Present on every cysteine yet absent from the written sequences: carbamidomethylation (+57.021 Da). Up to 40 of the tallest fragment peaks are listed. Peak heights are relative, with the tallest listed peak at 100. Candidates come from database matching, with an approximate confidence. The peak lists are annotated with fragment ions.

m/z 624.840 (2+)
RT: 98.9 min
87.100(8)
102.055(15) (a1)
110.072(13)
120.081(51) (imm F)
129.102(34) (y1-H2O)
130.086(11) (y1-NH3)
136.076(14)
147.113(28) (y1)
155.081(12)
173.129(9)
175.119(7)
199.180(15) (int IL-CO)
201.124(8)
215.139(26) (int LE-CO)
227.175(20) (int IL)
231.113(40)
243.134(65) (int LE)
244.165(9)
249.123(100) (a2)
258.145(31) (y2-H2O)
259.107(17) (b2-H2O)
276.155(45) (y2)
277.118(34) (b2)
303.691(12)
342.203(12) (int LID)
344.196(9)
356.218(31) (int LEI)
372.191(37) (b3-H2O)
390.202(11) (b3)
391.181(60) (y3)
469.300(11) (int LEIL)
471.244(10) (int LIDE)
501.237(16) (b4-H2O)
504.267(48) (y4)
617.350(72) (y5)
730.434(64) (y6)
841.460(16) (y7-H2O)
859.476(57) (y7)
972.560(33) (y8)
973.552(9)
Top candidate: EFLEILIDEK
Estimated confidence: 99%
PTMs: none
Molecular formula: C58H93N11O19
Bond coverage: 8 of 9
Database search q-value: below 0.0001
Protein: DUF536 domain-containing protein (IGS65_005905, A0AAX1K1N8)
Species: Streptococcus mutans
Measured neutral mass: 1247.665 Da

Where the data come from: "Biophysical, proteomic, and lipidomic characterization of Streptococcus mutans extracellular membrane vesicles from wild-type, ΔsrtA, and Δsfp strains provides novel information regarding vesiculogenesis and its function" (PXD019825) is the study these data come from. Sample organism: Streptococcus mutans serotype C. Recorded for this sample: material: cytoplasmic membrane; medium: Terleckyj defined medium; genotype: wild type. Proteolysis: trypsin. Data acquired on Q Exactive HF.